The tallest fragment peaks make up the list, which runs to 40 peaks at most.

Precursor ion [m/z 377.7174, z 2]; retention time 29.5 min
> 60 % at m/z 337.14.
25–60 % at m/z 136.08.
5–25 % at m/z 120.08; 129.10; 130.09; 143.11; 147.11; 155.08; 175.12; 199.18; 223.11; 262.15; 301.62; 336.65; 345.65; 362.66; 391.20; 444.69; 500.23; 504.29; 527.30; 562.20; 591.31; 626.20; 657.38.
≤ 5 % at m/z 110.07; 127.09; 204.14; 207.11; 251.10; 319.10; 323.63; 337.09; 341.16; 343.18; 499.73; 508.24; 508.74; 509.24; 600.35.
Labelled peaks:
mz,ion
127.09,a2
129.10,y1-H2O
130.09,y1-NH3
147.11,y1
155.08,b2
204.14,y2
600.35,y5
657.38,y6
Candidate: PGPWLGK, low
Precursor neutral mass: 753.420 Da

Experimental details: Source organism: Saccharomyces cerevisiae. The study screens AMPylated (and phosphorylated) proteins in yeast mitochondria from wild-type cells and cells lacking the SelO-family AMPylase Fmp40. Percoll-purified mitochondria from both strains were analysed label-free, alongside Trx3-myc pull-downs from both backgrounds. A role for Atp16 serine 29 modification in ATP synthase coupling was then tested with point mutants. Sample conditions: material: mitochondria; genotype: fmp40 deletion; method: Orbitrap Exploris 480, DDA positive mode. Digest: trypsin. For these spectra the fragmentation method was HCD.